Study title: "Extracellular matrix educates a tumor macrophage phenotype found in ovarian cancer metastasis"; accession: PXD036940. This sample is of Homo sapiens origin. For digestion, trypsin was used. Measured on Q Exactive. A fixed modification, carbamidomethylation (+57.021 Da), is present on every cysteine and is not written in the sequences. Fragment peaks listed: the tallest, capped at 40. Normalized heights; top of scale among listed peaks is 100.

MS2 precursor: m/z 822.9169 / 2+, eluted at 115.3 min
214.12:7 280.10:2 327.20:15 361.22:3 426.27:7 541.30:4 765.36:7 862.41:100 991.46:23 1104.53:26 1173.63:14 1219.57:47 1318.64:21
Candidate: (carb)-AVLVDLEPGTMDSVR
Assignment confidence: 85%
Calculated mass: 1643.8189 Da | Precursor error: +0.2 ppm | Intensity explained: 94% | Backbone bonds with an ion: 8 of 14 | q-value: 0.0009
Marked peaks: 361.22 -> y3, 765.36 -> y7, 862.41 -> y8, 991.46 -> y9, 1104.53 -> y10, 1219.57 -> y11, 1318.64 -> y12, 214.12 -> b2, 327.20 -> b3, 426.27 -> b4, 541.30 -> b5